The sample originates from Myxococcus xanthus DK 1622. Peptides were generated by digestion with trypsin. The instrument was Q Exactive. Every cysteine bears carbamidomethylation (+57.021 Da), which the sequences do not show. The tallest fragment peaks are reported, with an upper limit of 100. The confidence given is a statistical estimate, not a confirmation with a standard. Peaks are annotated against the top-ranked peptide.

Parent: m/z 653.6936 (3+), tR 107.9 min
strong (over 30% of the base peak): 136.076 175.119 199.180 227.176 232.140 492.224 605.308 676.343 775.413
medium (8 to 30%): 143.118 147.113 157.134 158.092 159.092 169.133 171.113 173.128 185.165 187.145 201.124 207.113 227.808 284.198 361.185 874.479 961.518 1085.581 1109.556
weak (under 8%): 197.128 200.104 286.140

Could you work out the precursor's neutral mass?
In daltons, 1958.059, from (m/z − 1.00728) × 3.

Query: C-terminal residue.
Arginine, i.e. R.

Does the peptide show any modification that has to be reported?
No, none.

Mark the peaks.
mz,ion
175.119,y1 +R
232.140,y2 +G
361.185,y3 +E
492.224,y4 +M
605.308,y5 +I
676.343,y6 +A
775.413,y7 +V
874.479,y8 +V
961.518,y9 +S
227.176,b2 +II
284.198,b3 +G
1085.581,b11
158.092,y1-NH3
199.180,a2
143.118,internal-IG-CO
171.113,internal-IG
286.140,internal-GID

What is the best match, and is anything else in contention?
IIGIDLGTTNSVVAIMEGR [0.99]

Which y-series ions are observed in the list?
y1, y2, y3, y4, y5, y6, y7, y8 and y9.